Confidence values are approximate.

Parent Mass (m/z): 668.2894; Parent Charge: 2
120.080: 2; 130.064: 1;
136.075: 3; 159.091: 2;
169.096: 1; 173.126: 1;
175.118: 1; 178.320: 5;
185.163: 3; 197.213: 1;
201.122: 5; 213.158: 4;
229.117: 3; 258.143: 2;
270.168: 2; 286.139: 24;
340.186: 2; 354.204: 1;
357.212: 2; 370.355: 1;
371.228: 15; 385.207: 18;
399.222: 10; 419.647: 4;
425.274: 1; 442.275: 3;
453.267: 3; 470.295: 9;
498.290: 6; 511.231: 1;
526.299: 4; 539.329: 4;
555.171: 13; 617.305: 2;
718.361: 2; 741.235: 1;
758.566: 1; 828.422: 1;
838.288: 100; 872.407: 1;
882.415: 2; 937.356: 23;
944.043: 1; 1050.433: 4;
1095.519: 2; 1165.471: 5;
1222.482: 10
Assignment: VEGLEEMDEER
Match probability: 0.45
Competing matches: none of these (0.55)
Measured neutral mass: 1334.564 Da
Peaks accounted for:
- 175.118: y1
- 201.122: a2
- 229.117: b2
- 258.143: a3
- 286.139: b3
- 371.228: a4
- 399.222: b4
- 937.356: y7
- 1050.433: y8

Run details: Organisms in this study: Yarrowia lipolytica and Rhodotorula toruloides. Sample details: strain: IFO0880; material: cells; method: label-free data-dependent acquisition, Orbitrap Fusion Lumos. The digest was prepared with trypsin. Note that fragmentation was by HCD.